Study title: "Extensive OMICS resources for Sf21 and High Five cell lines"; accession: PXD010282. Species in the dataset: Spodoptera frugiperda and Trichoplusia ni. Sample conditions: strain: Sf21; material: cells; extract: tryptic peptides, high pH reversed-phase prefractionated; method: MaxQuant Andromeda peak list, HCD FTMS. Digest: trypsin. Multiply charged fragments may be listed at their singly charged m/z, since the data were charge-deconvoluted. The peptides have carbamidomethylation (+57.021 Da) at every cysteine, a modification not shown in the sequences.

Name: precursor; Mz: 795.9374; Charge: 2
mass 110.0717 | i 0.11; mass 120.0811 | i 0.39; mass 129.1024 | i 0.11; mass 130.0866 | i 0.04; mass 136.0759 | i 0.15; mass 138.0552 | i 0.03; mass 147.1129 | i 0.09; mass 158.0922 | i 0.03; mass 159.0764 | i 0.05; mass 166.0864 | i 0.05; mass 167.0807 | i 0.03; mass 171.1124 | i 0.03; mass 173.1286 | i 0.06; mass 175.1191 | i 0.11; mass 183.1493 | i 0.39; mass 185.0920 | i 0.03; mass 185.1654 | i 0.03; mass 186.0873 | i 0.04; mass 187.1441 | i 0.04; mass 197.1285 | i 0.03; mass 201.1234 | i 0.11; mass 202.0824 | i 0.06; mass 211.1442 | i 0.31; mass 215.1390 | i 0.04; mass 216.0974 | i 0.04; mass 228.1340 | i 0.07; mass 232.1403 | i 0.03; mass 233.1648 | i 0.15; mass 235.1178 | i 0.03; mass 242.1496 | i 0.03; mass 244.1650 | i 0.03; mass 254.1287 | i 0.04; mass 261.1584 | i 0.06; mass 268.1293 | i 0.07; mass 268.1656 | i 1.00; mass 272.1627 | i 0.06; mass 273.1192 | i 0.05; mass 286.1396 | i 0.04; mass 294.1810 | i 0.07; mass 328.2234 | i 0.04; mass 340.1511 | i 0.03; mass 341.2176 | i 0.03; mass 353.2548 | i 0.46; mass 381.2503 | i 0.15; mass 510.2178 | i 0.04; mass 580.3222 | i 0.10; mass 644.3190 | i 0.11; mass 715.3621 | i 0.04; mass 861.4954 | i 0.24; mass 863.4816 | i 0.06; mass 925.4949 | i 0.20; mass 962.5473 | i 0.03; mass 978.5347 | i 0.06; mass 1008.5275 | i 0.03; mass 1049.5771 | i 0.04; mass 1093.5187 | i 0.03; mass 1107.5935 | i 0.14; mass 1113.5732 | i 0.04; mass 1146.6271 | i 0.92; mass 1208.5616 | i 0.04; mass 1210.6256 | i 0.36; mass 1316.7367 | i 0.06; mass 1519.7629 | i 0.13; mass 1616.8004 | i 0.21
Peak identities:
175.1191: y1 +R
644.3190: y5
715.3621: y6 +A
925.4949: y8 +PL
1113.5732: y10 +ST
1210.6256: y11 +P
211.1442: b2 +PL
268.1656: b3 +G
381.2503: b4 +L
158.0922: y1-NH3
580.3222: y5-CH4SO
861.4954: y8-CH4SO
962.5473: y9-CH4SO
1008.5275: y9-H2O
1049.5771: y10-CH4SO
1146.6271: y11-CH4SO
1316.7367: y13-CH4SO
183.1493: a2
353.2548: a4
268.1293: PST-H2O internal
286.1396: PST internal
Peptide call: PLGLPSTPLAPQM[Oxidation]PR (95%)
Modified residues: oxidation on M13 | Elemental formula: C71H119N19O20S | Intensity explained: 62% | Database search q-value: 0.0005